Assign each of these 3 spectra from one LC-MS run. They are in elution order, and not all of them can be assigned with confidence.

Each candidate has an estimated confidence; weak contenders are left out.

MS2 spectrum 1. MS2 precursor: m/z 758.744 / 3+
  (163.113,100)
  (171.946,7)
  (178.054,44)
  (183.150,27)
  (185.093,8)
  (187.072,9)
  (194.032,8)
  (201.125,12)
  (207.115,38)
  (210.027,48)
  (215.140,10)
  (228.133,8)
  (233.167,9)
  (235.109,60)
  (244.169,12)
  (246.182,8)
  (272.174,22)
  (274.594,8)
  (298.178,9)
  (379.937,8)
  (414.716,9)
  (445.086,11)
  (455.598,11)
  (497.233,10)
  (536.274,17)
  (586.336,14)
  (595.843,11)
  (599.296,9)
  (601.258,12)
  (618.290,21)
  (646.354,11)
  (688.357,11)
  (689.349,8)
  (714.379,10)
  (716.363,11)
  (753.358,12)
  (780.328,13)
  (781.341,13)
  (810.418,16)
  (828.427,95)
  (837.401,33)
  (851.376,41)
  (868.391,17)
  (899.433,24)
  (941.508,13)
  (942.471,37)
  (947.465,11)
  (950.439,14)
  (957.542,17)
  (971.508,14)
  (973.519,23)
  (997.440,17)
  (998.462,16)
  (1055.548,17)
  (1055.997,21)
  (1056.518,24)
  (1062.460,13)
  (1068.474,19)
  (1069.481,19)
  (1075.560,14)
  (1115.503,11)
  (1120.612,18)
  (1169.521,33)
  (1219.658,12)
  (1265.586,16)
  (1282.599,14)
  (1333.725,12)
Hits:
1. LKAFLASPEYVNLPINGN[Deamidated]GKQ, probability 50%
2. LKAFLASPEYVNLPIN[Deamidated]GNGKQ, probability 30%
3. LKAFLASPEYVNLPINGNGKQ[Deamidated], probability 10%
The fragments leave the site open.
Organism: Homo sapiens
What each peak is for the first candidate: 414.72: y8 2+; 601.26: y6-NH3; 618.29: y6; 828.43: y8; 941.51: y9; 957.54: b9; 1055.55: y10; 1120.61: b10; 1333.73: b12

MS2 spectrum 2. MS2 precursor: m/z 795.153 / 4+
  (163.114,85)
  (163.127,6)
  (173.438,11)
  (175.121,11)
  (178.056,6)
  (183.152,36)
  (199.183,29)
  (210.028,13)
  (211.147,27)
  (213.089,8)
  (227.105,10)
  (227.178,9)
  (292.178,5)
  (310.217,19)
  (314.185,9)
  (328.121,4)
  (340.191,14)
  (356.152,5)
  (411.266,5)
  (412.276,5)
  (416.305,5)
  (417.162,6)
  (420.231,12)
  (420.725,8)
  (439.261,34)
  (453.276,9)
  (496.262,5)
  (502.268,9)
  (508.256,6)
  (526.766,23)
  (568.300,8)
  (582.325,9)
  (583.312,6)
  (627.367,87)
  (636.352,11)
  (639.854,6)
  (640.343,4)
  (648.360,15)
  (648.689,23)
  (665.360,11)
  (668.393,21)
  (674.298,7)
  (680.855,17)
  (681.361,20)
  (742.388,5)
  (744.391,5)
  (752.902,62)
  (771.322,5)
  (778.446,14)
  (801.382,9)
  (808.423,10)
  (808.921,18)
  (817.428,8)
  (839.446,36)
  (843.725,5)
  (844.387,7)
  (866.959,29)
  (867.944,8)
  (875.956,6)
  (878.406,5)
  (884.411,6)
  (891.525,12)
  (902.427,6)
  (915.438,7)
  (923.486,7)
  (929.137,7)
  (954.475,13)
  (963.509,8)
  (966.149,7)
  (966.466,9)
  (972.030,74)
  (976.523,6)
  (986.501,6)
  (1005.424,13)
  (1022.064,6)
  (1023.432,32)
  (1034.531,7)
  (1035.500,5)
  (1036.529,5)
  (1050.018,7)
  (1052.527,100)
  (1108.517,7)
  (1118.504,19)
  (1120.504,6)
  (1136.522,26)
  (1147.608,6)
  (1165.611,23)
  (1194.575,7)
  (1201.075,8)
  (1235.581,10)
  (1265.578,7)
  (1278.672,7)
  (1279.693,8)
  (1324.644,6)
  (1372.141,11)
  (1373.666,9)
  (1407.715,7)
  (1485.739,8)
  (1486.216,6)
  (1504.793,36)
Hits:
1. YASIC[Carbamidomethyl]QQN[Deamidated]GIVPIVEPEILPDGDHDLKR, probability 90%
What each peak is: 175.12: y1; 183.15: PI-CO internal; 199.18: IL-CO internal; 211.15: PI internal; 213.09: PD internal; 227.11: EP internal; 227.18: IL internal; 310.22: IVP internal; 340.19: PEI internal; 356.15: EPE internal; 416.31: y3; 417.16: C[Carbamidomethyl]QQ internal; 420.73: y7 2+; 439.26: PIVE internal; 453.28: PEIL internal; 502.27: y13 3+; 526.77: y9 2+; 583.31: y10 2+; 639.85: y11 2+; 648.36: y17 3+; 648.69: y17 3+ isotope; 665.36: PIVEPE internal; 668.39: y5; 744.39: y13-NH3 2+; 752.90: y13 2+; 808.42: y14-H2O 2+; 808.92: y14-NH3 2+; 817.43: y14 2+; 866.96: y15 2+; 923.49: y16 2+; 963.51: y17-NH3 2+; 972.03: y17 2+; 1005.42: b9-H2O; 1023.43: b9; 1034.53: y9-H2O; 1035.50: y9-NH3; 1052.53: y9; 1108.52: a10; 1118.50: b10-H2O; 1136.52: b10; 1147.61: y10-H2O; 1165.61: y10; 1235.58: b11; 1504.79: y13

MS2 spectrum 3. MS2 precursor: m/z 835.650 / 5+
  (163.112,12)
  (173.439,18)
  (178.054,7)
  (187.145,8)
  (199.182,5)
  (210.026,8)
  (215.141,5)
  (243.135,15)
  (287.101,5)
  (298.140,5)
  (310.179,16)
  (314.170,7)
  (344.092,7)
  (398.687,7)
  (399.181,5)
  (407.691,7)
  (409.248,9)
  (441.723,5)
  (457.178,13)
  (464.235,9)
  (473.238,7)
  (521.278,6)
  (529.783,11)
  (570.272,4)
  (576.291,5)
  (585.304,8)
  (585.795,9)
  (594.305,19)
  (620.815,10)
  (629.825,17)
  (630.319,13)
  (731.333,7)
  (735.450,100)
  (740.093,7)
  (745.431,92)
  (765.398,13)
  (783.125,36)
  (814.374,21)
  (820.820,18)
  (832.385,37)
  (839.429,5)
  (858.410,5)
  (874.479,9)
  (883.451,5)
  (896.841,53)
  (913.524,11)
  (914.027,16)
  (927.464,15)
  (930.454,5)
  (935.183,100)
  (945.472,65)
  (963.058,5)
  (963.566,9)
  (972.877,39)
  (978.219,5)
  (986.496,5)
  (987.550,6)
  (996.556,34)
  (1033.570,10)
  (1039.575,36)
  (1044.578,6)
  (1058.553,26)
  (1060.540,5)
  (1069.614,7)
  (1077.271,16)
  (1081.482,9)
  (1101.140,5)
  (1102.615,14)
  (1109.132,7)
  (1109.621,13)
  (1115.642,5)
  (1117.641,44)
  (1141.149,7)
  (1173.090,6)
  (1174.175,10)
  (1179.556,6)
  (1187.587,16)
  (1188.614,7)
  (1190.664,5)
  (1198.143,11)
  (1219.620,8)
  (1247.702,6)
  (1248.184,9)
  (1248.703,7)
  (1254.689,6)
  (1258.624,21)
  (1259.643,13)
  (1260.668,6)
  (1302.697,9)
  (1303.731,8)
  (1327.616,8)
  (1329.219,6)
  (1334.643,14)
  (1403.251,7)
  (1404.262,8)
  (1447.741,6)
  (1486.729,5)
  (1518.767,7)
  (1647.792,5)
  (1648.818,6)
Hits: no reliable match

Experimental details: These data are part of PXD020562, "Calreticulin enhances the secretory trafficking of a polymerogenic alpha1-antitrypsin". The sample is from Homo sapiens. The enzyme used for digestion was trypsin. MS/MS fragmentation: HCD.